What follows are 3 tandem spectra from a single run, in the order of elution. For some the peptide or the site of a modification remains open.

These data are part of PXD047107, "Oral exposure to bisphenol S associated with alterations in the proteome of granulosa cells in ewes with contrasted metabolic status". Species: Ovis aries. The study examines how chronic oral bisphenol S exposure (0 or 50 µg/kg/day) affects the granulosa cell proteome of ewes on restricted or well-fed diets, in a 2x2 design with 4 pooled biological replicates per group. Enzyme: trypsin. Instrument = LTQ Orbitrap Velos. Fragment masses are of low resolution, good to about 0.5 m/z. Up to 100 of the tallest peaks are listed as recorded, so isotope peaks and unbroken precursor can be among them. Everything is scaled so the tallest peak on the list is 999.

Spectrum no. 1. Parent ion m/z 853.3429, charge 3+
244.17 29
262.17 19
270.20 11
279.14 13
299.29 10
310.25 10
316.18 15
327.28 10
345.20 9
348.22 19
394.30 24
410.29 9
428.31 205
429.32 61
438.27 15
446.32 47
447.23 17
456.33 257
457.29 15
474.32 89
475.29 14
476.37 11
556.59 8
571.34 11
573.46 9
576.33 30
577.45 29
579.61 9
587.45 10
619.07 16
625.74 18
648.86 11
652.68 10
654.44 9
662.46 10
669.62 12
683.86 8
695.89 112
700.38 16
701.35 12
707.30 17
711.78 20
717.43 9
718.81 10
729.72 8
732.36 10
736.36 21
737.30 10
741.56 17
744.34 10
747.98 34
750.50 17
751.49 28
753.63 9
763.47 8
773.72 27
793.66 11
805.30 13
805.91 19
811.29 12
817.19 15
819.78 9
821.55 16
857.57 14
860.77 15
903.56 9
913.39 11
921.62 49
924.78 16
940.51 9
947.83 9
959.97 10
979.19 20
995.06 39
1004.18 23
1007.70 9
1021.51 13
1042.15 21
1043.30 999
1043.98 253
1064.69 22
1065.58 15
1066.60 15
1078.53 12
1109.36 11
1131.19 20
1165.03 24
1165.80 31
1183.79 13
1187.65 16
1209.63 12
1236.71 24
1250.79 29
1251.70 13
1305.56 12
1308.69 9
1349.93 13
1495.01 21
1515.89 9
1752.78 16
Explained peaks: y17++ at 1043.30; b4-H2O or y11+++ at 456.33; y17+++ at 695.89; b4 at 474.32; a4 at 446.32; y5 at 576.33; y10 at 1250.79; y6 at 736.36; b4 M+1 at 475.29; y10 M+1 at 1251.70; y6 M+1 at 737.30
Proposed peptides:
#1 ETGWPFC[Carbamidomethyl]ADEDWGE[Methyl]KC[Carbamidomethyl]PSGC[Carbamidomethyl]R (confidence 0.15)
#2 ETGWPFC[Carbamidomethyl]ADE[Methyl]DWGEKC[Carbamidomethyl]PSGC[Carbamidomethyl]R (confidence 0.10)
#3 ETGWPFC[Carbamidomethyl]ADED[Methyl]WGEKC[Carbamidomethyl]PSGC[Carbamidomethyl]R (confidence 0.05)
Localization is not certain.

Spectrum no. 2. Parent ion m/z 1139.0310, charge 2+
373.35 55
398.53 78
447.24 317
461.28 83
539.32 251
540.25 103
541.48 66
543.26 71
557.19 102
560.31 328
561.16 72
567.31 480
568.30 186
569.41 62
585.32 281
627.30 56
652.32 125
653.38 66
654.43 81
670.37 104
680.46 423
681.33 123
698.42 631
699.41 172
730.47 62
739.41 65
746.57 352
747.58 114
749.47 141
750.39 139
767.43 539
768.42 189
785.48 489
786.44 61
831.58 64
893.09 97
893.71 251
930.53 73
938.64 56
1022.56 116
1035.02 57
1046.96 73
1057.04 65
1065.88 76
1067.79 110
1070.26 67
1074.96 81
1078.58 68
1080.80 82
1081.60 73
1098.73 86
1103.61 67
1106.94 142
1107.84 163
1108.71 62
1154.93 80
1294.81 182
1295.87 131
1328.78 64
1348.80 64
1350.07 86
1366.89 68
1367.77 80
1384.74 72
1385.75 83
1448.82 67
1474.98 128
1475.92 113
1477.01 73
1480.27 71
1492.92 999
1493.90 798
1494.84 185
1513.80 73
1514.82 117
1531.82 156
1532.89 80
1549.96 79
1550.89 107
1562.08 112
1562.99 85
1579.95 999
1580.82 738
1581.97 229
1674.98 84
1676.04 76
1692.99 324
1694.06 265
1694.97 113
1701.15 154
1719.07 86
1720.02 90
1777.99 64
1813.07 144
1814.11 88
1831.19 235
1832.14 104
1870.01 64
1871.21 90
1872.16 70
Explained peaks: y13 at 1492.92; y14 at 1579.95; y13 M+1 at 1493.90; y14 M+1 at 1580.82; b6 at 698.42; b7-H2O at 767.43; b7 at 785.48; b5-H2O at 567.31; b6-H2O at 680.46; y6 at 746.57; y5 at 560.31; y15 at 1692.99; y4 at 447.24; b5 at 585.32; y15 M+1 at 1694.06; y7 at 893.71; b16 at 1831.19; b7-H2O M+1 at 768.42; b5-H2O M+1 at 568.30; y11 at 1294.81; b6 M+1 at 699.41; b14 at 1531.82; b16-H2O or y16-NH3 at 1813.07; y11 M+1 at 1295.87; b6-H2O M+1 at 681.33; b14-NH3 at 1514.82; y8 at 1022.56; y6 M+1 at 747.58; a6 at 670.37; b16 M+1 at 1832.14; y15-H2O at 1674.98; b13-NH3 at 1367.77; b14 M+1 at 1532.89; b11 at 1154.93; b14-H2O at 1513.80; b13 at 1384.74; y5 M+1 at 561.16; b13-H2O at 1366.89; b7 M+1 at 786.44
Proposed peptides:
#1 [Carbamidomethyl]-EGFGHLSPTGNTEFWLGNEK (confidence 0.35)
#2 EGFGH[Carbamidomethyl]LSPTGNTEFWLGNEK (confidence 0.30)
Localization is not certain.

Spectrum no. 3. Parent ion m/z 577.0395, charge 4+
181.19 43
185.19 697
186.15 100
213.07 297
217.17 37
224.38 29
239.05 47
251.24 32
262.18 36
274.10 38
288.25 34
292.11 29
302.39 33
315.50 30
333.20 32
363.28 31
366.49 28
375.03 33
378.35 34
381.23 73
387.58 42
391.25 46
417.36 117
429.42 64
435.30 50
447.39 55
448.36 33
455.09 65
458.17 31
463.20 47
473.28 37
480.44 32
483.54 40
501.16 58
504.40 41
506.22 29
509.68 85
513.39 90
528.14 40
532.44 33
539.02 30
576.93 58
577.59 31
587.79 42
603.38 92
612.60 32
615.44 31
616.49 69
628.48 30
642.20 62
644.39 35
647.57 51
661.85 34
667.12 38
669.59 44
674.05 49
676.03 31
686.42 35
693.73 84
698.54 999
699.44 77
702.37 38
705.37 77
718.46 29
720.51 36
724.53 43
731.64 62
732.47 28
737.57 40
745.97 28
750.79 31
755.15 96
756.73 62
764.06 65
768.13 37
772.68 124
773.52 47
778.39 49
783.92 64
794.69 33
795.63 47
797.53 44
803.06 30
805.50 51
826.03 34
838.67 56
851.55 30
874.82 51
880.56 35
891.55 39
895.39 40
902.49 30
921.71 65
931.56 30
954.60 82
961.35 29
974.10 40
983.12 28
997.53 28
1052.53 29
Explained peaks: y13++ or b8 at 698.54; a2 at 185.19; b2 at 213.07; y4 at 417.36; y14++ at 755.15; y6 at 603.38; y19++ at 954.60; b9 at 797.53
Proposed peptides:
#1 LVGQGATAVLLDLPNSDGEAQAK, carrying a calcium ion in place of two protons (+37.947 Da) at an undetermined site (confidence 0.90)